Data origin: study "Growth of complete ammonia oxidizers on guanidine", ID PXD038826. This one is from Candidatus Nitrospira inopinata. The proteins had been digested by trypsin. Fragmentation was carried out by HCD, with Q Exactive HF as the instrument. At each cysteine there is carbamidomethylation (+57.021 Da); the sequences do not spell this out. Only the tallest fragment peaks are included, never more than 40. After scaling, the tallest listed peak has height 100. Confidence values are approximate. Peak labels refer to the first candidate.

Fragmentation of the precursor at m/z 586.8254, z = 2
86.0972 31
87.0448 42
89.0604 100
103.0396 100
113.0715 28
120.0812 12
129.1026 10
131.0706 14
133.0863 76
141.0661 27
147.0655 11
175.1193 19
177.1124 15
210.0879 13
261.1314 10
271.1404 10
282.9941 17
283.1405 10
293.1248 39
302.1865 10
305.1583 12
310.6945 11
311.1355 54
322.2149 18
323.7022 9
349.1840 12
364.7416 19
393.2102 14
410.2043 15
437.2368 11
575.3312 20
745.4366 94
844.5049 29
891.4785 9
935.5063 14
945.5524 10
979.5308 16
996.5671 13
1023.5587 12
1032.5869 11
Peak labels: 175.1193 is y1, 575.3312 is y4, 745.4366 is y6, 844.5049 is y7, 945.5524 is y8, 1032.5869 is y9, 141.0661 is b1, 210.0879 is b2-18, 311.1355 is b3-18, 410.2043 is b4-18, 113.0715 is a1, 86.0972 is immonium L/I
Assignment: (+43.01)-PSTVGLWTIR
How sure: 0.90
Alternative assignments: none
Mods: carbamylation on the N-terminus
Elemental formula: C53H85N15O15
Bonds covered: 6 of 9
Source protein: Teneurin NHL domain-containing protein (NITINOP_0097, A0A0S4KKW7)
Position in protein: 2-11
Neutral mass: 1171.636 Da
Order not shown by the fragments: G5-L6, W7-I9